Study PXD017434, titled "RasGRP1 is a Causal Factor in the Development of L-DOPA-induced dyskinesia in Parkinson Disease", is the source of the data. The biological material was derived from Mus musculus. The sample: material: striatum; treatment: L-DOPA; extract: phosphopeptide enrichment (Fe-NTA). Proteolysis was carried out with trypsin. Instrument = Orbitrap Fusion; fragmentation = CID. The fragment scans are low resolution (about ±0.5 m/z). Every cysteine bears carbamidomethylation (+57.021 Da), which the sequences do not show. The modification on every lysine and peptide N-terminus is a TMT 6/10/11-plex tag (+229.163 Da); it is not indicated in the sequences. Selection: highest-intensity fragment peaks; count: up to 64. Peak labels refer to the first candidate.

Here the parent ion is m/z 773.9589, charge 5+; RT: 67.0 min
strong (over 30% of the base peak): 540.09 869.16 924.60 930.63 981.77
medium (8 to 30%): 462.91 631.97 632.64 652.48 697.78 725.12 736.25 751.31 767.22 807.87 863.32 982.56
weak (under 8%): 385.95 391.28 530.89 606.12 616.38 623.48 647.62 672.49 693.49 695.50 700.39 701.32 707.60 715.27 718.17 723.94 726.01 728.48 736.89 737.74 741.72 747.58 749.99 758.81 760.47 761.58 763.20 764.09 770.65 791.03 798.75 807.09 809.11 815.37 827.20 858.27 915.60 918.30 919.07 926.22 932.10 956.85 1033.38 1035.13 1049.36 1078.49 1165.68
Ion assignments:
391.28: y3 +SER
616.38: y6 +PGA
924.60: y10
462.91: y10^2+
540.09: y12^2+ +PG
1165.68: y13 +S
631.97: y14^2+ +P
869.16: b23^3+
725.12: b19^3+ or y25-H3PO4^3+
981.77: y11 or b27^3+
Likeliest peptide: RDSDMASHIQQPGGHGNPGPAPS[Phospho]PSPGPGPGPGASER
Conf.: low, 60%
Not ruled out: RDSDMASHIQQPGGHGNPGPAPSPS[Phospho]PGPGPGPGASER [very low, 20%]; RDSDMAS[Phospho]HIQQPGGHGNPGPAPSPSPGPGPGPGASER [very low, 5%]
The fragments leave the site open.
Source protein: Asc-type amino acid transporter 1 (Slc7a10, P63115)
Residues: 3-39
Species: Mus musculus